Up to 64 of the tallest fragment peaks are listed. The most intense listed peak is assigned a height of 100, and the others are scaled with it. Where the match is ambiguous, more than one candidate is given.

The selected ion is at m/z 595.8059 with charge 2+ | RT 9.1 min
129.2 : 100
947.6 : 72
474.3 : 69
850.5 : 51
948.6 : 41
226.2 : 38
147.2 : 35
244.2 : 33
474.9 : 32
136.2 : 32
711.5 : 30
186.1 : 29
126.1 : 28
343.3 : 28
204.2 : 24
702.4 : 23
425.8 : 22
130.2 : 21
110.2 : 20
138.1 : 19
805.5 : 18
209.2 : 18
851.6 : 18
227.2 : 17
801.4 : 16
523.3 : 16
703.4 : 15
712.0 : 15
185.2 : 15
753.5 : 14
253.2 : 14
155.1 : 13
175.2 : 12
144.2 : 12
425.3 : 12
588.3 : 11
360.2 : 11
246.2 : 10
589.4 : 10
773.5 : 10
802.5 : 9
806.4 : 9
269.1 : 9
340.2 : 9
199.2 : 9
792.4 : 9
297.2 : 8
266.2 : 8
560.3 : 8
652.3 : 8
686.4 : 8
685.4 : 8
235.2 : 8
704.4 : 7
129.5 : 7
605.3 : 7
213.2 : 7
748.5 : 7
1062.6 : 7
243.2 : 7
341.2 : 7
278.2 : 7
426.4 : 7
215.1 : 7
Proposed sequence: KDPPTEYNVK - almost certain
PTMs: none
Formula: C53H83N13O18
Mass error: -0.6 ppm
Matched intensity: 50%
Cleavages seen: 9 of 9
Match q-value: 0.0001
Source protein: NADH-cytochrome b5 reductase (413189, A0A7M7R6H5)
Precursor neutral mass: 1189.597 Da
Order not shown by the fragments: none
Fragment assignments:
y1-18	129.2
imm(Y)	136.2
y1	147.2
b2-18	226.2
b2	244.2
y2	246.2
y3-17	343.3
y3	360.2
y7^2	425.8
y8^2	474.3
y4	523.3
y5	652.3
y6	753.5
y7	850.5
y7 isotope	851.6
y8	947.6
y8 isotope	948.6
y9	1062.6

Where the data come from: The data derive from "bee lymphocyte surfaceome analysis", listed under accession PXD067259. The origin of the sample is Apis mellifera. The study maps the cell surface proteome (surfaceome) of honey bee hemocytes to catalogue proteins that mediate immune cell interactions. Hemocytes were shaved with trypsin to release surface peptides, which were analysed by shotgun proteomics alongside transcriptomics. Experimental condition: material: hemocytes; extract: cell-surface tryptic shaving peptides. The proteins underwent trypsin digestion. The spectra come from Orbitrap Exploris 240, and fragmentation was by HCD. Low-resolution MS/MS; allow 0.5 m/z on fragment masses.